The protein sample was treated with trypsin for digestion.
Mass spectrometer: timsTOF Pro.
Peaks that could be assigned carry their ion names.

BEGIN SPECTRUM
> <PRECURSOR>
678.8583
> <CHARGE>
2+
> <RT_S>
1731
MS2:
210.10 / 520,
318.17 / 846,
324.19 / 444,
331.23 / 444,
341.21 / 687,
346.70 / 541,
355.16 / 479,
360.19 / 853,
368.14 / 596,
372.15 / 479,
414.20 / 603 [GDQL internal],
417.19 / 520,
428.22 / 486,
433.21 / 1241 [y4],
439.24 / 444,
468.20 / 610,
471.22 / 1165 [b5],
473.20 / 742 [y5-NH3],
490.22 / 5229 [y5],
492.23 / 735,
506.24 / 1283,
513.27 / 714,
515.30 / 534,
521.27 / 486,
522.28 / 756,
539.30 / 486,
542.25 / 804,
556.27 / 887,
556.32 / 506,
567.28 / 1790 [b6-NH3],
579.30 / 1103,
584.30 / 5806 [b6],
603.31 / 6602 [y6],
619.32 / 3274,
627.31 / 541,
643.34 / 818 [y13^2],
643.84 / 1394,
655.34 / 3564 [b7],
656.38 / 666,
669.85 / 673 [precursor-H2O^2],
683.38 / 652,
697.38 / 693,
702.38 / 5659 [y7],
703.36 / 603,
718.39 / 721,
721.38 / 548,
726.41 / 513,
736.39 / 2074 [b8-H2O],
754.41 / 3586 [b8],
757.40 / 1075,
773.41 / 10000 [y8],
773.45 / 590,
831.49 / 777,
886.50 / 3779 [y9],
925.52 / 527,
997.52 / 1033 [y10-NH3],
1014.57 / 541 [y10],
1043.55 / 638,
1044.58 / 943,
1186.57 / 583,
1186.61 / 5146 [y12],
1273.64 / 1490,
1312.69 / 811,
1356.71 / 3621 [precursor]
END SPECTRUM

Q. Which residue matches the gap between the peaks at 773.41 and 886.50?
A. Taking the difference yields 113.09, in agreement with leucine or isoleucine (L/I), residue mass 113.08.

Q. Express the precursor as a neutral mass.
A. 1355.702 Da [(m/z − 1.00728) × 2].

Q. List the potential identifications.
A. AVGDQLAVIGDNGK
Probability: 0.99